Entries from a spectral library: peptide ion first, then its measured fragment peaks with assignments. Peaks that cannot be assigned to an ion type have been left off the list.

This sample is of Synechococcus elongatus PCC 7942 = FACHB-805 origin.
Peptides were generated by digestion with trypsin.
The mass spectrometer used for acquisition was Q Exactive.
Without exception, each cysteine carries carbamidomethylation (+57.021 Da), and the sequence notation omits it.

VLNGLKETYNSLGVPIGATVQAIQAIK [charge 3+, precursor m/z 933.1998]
101.07=10 <imm(Q)>
129.10=28 <y1-H2O>
130.09=15 <y1-NH3>
136.08=28 <imm(Y)>
147.11=28 <y1>
171.11=8 <int GL>
173.13=10 <int SL-CO>
183.15=100 <int PI-CO>
185.16=38 <a2>
200.10=11 <int QA>
201.12=14 <int SL>
202.08=8 <int NS>
211.14=27 <int PI>
213.16=33 <b2>
228.13=11 <int LN>
242.15=12 <int IQ>
258.14=9 <int KE>
260.20=9 <y2>
268.17=27 <int PIG>
285.16=16 <int LNG>
313.19=15 <int QAI>
327.20=9 <b3>
331.23=12 <y3>
339.20=26 <int PIGA>
384.22=20 <b4>
440.25=12 <int PIGAT>
442.27=11 <y4-NH3>
459.29=23 <y4>
469.31=11 <a5>
497.31=15 <b5>
572.38=16 <y5>
601.31=18 <b11-H2O++>
610.32=20 <b11++>
643.41=19 <y6>
655.39=28 <y13++>
754.45=18 <b7>
771.47=21 <y7>
870.54=18 <y8>
971.59=18 <y9>
1018.55=7 <b9>
1042.63=12 <y10>
1099.65=55 <y11>
1201.62=8 <b11-H2O>
1202.61=8 <b11-NH3>
1212.73=13 <y12>
1219.63=14 <b11>
1309.78=93 <y13>
1389.74=13 <b13>
Est. probability: 99%